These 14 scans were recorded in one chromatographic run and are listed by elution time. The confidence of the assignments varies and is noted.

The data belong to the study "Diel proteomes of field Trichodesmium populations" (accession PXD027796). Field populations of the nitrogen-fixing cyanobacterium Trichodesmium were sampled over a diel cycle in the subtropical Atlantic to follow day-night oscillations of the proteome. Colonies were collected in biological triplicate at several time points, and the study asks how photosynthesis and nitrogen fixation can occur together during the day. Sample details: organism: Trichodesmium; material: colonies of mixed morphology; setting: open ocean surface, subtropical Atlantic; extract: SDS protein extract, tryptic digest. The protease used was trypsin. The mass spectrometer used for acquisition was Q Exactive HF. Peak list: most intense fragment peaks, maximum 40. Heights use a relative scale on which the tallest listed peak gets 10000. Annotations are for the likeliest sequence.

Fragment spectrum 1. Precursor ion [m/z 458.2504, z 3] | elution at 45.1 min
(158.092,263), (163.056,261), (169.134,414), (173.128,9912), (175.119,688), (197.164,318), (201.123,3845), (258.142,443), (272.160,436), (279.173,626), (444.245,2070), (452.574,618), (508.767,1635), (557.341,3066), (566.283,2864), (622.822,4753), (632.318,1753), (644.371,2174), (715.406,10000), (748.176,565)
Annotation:
ion	m/z
y10++	622.822
y9++	566.283
y7++	444.245
y5	632.318
y8++	508.767
y1	175.119
precursor-NH3+++	452.574
y1-NH3	158.092
Proposed sequence: KLDEVRPVSC[Propionamide]R
Match confidence: favoured, 70%
Precursor neutral mass: 1371.729 Da

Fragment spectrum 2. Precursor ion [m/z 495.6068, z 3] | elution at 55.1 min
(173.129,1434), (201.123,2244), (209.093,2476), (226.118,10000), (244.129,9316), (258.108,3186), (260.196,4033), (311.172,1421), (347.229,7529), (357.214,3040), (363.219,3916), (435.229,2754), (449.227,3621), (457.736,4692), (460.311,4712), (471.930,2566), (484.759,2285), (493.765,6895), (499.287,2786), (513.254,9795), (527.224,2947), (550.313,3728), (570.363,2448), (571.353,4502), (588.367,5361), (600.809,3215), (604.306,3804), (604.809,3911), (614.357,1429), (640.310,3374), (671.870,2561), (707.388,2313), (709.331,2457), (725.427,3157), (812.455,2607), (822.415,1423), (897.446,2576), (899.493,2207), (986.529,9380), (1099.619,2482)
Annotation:
ion	m/z
b10++	513.254
y9	986.529
internal-DK	244.129
y3	347.229
y9++	493.765
y5	588.367
y4	460.311
y5-NH3	571.353
y2	260.196
y6++	363.219
b12-NH3++	604.809
b12-H2O++	604.306
y10++	550.313
b9++	449.227
b3	258.108
y6	725.427
internal-DKI	357.214
b5	499.287
y7	812.455
b9	897.446
y13+++	471.930
y12++	671.870
y10	1099.619
y5-H2O	570.363
y13++	707.388
y9-H2O++	484.759
internal-IS	201.123
y8	899.493
internal-IS-CO	173.129
y11++	614.357
Proposed sequence: AADKISSSHQISLK
Match confidence: secure, 99%
Cleavages seen: 12 of 13
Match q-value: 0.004
Precursor neutral mass: 1483.799 Da
Order taken from the database: L13-K14

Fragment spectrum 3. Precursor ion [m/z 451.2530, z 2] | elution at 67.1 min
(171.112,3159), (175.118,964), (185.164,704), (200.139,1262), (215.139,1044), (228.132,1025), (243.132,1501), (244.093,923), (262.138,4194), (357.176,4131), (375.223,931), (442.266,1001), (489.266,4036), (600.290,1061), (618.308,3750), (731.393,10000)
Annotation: no assignments
Proposed sequence: unknown
Precursor neutral mass: 900.491 Da

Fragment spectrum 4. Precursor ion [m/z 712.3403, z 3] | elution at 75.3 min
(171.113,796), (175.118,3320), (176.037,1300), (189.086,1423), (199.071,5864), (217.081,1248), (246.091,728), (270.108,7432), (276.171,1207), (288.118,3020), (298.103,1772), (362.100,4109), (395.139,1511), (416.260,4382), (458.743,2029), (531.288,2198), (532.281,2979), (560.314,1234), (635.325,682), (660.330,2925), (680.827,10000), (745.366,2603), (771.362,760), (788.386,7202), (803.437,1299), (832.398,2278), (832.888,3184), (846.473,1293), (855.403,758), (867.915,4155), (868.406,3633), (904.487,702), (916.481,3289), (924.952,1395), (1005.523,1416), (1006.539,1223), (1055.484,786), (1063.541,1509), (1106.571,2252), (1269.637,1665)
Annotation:
ion	m/z
y1	175.118
y12++	745.366
y9	1106.571
y10	1269.637
y8	1005.523
y6	803.437
y4	560.314
y7	904.487
y10++	635.325
Proposed sequence: ETAIAC[Carbamidomethyl]GYYTTTKDQ[Deamidated]QKR
Match confidence: uncertain, 45%
Lower-ranked matches: ETAIAC[Carbamidomethyl]GYYTTTKDQQ[Deamidated]KR, uncertain, 40%
The site of the modification is ambiguous.
Precursor neutral mass: 2133.999 Da

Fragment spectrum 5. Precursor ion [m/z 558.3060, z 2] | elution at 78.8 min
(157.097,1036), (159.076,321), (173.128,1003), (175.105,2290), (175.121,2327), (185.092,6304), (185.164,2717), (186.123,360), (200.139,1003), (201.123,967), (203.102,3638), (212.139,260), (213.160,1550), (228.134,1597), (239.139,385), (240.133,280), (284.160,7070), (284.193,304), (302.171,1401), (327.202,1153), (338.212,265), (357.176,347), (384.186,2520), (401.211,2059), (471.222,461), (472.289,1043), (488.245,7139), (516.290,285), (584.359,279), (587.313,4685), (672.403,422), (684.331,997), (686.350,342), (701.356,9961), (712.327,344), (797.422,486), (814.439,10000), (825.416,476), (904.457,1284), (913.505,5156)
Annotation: no assignments
Proposed sequence: unknown
Precursor neutral mass: 1114.597 Da

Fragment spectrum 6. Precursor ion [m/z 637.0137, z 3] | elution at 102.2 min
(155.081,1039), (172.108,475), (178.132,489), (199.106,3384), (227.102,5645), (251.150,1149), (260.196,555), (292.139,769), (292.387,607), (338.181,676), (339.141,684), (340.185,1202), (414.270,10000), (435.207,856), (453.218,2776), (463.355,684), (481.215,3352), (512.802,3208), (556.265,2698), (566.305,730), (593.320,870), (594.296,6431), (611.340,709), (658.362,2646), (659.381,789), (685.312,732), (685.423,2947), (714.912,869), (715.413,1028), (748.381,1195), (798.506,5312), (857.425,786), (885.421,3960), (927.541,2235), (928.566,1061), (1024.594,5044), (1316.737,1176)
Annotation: no assignments
Proposed sequence: unidentified
Precursor neutral mass: 1908.019 Da

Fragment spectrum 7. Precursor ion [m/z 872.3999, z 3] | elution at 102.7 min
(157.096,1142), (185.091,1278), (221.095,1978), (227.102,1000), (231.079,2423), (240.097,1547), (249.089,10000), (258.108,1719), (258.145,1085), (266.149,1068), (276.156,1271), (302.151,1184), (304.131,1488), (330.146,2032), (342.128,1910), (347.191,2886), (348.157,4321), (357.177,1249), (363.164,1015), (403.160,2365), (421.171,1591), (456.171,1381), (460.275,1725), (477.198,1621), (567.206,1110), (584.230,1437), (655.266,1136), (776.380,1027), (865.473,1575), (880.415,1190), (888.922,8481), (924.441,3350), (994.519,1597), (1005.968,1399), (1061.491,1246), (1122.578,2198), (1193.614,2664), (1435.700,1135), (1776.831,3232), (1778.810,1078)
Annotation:
ion	m/z
b2	249.089
y15++	888.922
b3	348.157
y16++	924.441
y15	1776.831
y10	1193.614
b2-H2O	231.079
y9	1122.578
b3-H2O	330.146
a2	221.095
b4	477.198
y17++	1005.968
y18-NH3++	1061.491
y15-NH3++	880.415
y12	1435.700
y2-NH3	258.145
Proposed sequence: M[Oxidation]TVEQYAPEDNQAQEYDQLAQK
Match confidence: favoured, 65%
Precursor neutral mass: 2614.178 Da

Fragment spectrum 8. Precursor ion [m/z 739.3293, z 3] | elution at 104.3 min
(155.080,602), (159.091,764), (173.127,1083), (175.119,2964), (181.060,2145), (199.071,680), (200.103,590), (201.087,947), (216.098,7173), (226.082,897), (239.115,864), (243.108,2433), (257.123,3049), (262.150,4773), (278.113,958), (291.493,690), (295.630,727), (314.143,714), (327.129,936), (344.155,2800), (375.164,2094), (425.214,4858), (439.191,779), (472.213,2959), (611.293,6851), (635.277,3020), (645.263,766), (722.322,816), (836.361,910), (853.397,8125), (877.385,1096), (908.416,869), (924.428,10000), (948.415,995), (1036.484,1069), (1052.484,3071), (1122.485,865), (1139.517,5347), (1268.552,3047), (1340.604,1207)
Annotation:
ion	m/z
y7	924.428
y6	853.397
b2	216.098
y4	611.293
y9	1139.517
y3	425.214
y2	262.150
y8	1052.484
internal-QQ	257.123
y10	1268.552
b5	635.277
y1	175.119
b4	472.213
b3	344.155
internal-NQ	243.108
b7	877.385
b8	948.415
internal-YN	278.113
internal-AQ[Deamidated]	201.087
b3-NH3	327.129
y6-NH3	836.361
y9-NH3	1122.485
y5-NH3	722.322
imm(W)	159.091
internal-NQA	314.143
b2-NH3	199.071
internal-QA	200.103
Proposed sequence: SQQQYNQAQ[Deamidated]SQANQWYSR
Match confidence: probable, 85%
Cleavages seen: 14 of 17
Precursor neutral mass: 2214.966 Da
Order taken from the database: S1-Q2, N6-Q7, N13-Q14

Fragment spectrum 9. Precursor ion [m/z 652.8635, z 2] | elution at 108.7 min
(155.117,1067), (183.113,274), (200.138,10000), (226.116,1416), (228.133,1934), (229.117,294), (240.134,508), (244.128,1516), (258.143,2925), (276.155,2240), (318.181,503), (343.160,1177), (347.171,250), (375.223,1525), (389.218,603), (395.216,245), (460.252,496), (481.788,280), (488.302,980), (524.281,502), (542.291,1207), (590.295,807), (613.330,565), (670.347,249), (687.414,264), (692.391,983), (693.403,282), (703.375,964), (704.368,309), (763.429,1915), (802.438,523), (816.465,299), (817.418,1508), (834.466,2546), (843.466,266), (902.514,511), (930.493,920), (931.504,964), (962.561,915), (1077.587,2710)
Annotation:
ion	m/z
a2	200.138
y2-H2O	258.143
y10	1077.587
y8	834.466
y2	276.155
b2	228.133
y7	763.429
y3	375.223
internal-DK	244.128
b8	817.418
b5	542.291
b3	343.160
y6	692.391
y4	488.302
b9 M+1	931.504
b9	930.493
y9	962.561
internal-AGFL	389.218
b6	613.330
internal-GFL	318.181
b5-H2O	524.281
y8-H2O	816.465
internal-ID	229.117
y9++	481.788
internal-AAGF	347.171
b7	670.347
Proposed sequence: [Carbamidomethyl]-GIDKAAGFLVEK
Match confidence: favoured, 70%
Precursor neutral mass: 1303.712 Da

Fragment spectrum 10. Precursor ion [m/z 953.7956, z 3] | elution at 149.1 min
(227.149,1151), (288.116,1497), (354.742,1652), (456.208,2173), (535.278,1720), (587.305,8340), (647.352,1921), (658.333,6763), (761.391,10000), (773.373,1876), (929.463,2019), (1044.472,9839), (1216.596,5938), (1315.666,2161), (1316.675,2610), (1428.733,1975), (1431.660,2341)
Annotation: no assignments
Proposed sequence: no peptide assigned
Precursor neutral mass: 2858.365 Da

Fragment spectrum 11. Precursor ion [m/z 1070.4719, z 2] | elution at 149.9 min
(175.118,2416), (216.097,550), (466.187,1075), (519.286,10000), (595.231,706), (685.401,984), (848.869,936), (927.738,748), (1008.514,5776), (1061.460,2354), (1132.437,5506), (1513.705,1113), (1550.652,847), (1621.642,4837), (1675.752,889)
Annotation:
ion	m/z
y5	519.286
y10	1008.514
b10	1132.437
y1	175.118
precursor-H2O++	1061.460
b4	466.187
b5	595.231
b2	216.097
Proposed sequence: SQIDESSFTDGVAFDGSSIR, carrying a sodium ion in place of a proton (+21.982 Da) at an undetermined site
Match confidence: uncertain, 40%
Precursor neutral mass: 2138.929 Da

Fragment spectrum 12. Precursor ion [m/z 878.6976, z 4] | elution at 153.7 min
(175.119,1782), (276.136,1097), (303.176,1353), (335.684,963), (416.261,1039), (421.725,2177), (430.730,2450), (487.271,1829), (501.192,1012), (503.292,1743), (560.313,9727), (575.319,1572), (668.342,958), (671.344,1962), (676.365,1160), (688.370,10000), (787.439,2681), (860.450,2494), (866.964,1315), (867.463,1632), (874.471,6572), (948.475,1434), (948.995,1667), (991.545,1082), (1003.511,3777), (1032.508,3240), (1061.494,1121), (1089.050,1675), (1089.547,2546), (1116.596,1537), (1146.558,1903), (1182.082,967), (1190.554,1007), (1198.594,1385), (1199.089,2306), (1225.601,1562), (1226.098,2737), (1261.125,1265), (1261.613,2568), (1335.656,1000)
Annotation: no assignments
Proposed sequence: no confident match
Precursor neutral mass: 3510.761 Da

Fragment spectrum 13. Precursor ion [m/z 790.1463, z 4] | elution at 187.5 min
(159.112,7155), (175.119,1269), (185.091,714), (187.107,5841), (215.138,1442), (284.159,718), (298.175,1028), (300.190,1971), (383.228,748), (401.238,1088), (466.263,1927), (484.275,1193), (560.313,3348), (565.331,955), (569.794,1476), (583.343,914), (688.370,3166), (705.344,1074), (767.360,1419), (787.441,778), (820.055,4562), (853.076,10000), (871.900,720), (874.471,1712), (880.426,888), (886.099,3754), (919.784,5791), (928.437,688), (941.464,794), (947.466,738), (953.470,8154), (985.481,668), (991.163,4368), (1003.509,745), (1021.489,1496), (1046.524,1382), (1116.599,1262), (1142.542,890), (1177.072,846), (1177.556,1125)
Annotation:
ion	m/z
y28+++	953.470
a2	159.112
b2	187.107
y29+++	991.163
y5	560.313
y6	688.370
b3	300.190
y8	874.471
b21++	1021.489
y1	175.119
y10	1116.599
b24-NH3++	1177.556
internal-VLST	401.238
b23++	1142.542
b24-H2O++	1177.072
y7	787.441
y9	1003.509
internal-PS	185.091
Proposed sequence: SVLSTTVASADLAGRFPSGSDLESVQGSLQR with a sodium ion in place of a proton (+21.982 Da); the site is not settled
Match confidence: uncertain, 40%
Precursor neutral mass: 3156.556 Da

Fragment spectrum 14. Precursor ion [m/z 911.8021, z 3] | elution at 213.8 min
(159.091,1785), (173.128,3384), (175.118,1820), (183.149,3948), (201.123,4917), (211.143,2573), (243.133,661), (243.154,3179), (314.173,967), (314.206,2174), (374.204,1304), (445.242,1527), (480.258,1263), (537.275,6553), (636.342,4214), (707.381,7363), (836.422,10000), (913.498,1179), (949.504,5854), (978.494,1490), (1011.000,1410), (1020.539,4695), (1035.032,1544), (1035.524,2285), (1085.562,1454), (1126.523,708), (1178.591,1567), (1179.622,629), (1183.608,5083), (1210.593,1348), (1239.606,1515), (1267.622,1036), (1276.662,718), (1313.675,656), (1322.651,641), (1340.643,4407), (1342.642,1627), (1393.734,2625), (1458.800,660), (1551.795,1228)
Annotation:
ion	m/z
y8	836.422
y7	707.381
y5	537.275
y9	949.504
y11	1183.608
b2	201.123
y10	1020.539
b11	1340.643
y6	636.342
internal-PI-CO	183.149
a2	173.128
y13	1393.734
internal-PI	211.143
b3	314.206
y1	175.118
imm(W)	159.091
y21-CH4SO++	1178.591
internal-PIYA	445.242
b10	1239.606
y21++	1210.593
internal-PIY	374.204
y4	480.258
b9	1126.523
internal-IE	243.133
b11-H2O	1322.651
Proposed sequence: SLIWTLNM[Oxidation]ELTPIYAIEAVGSFAR + a sodium ion in place of a proton (+21.982 Da) (site open)
Match confidence: probable, 85%
Precursor neutral mass: 2732.384 Da